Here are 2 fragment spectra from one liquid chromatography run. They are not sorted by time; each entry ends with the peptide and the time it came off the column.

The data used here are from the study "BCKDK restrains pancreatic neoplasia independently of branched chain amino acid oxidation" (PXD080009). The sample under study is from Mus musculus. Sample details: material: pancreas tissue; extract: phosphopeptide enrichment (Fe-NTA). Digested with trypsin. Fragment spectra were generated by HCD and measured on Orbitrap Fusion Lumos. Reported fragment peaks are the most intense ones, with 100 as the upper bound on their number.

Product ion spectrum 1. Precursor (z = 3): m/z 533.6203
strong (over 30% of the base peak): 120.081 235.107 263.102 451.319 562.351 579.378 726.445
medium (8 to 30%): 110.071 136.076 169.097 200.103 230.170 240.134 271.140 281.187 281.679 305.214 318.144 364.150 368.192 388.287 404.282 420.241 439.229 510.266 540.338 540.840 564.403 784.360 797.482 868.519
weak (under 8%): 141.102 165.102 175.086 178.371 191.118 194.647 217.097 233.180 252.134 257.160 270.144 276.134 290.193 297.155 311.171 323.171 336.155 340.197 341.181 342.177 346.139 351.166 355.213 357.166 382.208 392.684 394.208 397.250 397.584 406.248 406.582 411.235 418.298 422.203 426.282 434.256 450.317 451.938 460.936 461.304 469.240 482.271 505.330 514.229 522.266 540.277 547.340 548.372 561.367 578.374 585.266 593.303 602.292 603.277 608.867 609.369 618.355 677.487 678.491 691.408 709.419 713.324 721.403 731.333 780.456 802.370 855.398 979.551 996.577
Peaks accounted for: 451.32 y1, 235.11 a2, 120.08 F immonium, 579.38 y2, 263.10 b2, 726.45 y3, 562.35 y2-NH3, 368.19 internal PAAQ, 797.48 y4, 305.21 tag ion, 439.23 internal PAAQA, 240.13 internal PAA, 868.52 y5, 169.10 internal PA, 281.68 y2-NH3(2+), 271.14 internal AAQ, 510.27 internal PAAQAA, 200.10 internal AQ, 784.36 b8-H2O, 364.15 b3, 713.32 b7-H2O, 276.13 internal FQ, 561.37 y2-H2O, 141.10 internal PA-CO, 585.27 b6-H2O, 996.58 y6, 290.19 y2(2+), 342.18 internal AAQA, 855.40 b9-H2O, 802.37 b8, 252.13 internal TPA-H2O, 270.14 internal TPA, 355.21 y3-NH3(2+), 603.28 b6, 618.36 y9(2+), 514.23 b5-H2O, 336.16 a3, 341.18 internal TPAA, 346.14 b3-H2O, 709.42 y3-NH3, 979.55 y6-NH3, 780.46 y4-NH3, 731.33 b7
Plausible peptides:
1. DFTPAAQAAFQK(+304.21), 99%
tR = 88.3 min

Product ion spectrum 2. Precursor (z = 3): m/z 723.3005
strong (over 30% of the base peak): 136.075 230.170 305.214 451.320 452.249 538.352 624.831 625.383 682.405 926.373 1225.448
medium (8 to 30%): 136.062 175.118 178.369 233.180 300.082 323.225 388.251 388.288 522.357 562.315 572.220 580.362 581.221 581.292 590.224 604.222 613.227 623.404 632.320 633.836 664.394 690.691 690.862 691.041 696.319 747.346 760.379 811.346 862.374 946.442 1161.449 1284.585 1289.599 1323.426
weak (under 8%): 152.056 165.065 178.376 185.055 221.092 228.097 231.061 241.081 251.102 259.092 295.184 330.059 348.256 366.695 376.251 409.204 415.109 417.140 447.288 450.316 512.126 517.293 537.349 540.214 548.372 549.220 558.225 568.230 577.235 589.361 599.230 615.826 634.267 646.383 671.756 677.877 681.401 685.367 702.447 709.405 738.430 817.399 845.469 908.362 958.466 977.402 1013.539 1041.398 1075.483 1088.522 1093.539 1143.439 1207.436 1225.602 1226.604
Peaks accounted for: 451.32 y1, 682.41 y4, 136.08 Y immonium, 538.35 y2, 625.38 y3, 926.37 b5, 452.25 b1, 305.21 tag ion, 1225.45 b8-H3PO4, 862.37 b5-CH4SO, 811.35 b4, 696.32 b3, 581.29 b2, 664.39 y4-H2O, 747.35 b4-CH4SO, 632.32 b3-CH4SO, 1323.43 b8, 845.47 y5, 908.36 b5-H2O, 517.29 b2-CH4SO, 231.06 internal DD, 977.40 b6-CH4SO, 1041.40 b6, 221.09 internal YG
Plausible peptides:
1. (+304.21)-M(+15.99)EDDDDS(+79.97)DYGSSK(+304.21), 99%
tR = 56.0 min